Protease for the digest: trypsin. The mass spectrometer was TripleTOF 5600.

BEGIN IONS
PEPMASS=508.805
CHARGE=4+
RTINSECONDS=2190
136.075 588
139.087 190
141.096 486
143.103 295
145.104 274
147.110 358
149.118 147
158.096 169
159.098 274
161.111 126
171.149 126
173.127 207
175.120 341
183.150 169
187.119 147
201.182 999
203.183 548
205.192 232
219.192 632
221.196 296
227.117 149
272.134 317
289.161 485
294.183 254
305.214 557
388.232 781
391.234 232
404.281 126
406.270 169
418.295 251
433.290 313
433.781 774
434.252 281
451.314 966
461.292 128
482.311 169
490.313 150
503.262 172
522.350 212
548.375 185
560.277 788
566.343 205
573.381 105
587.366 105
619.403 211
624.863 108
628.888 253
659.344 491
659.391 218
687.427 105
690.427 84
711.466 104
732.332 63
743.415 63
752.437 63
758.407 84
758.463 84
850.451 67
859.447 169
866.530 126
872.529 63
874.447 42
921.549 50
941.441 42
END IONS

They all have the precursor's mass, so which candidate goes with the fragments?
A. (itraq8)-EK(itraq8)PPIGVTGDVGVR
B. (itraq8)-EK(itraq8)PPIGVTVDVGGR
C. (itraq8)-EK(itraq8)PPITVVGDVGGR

C fits best.

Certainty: 99%
Matched peaks:
m/z 175.120: y1
m/z 289.161: y3
m/z 388.232: y4
m/z 503.262: y5
m/z 560.277: y6
m/z 659.344: y7
m/z 758.407: y8
m/z 859.447: y9
m/z 434.252: b1
m/z 433.781: b2 2+
m/z 482.311: b3 2+
m/z 587.366: b5 2+
m/z 687.427: b7 2+
m/z 872.529: b11 2+
m/z 272.134: y3-NH3
m/z 628.888: b6-H2O 2+
m/z 305.214: intact tag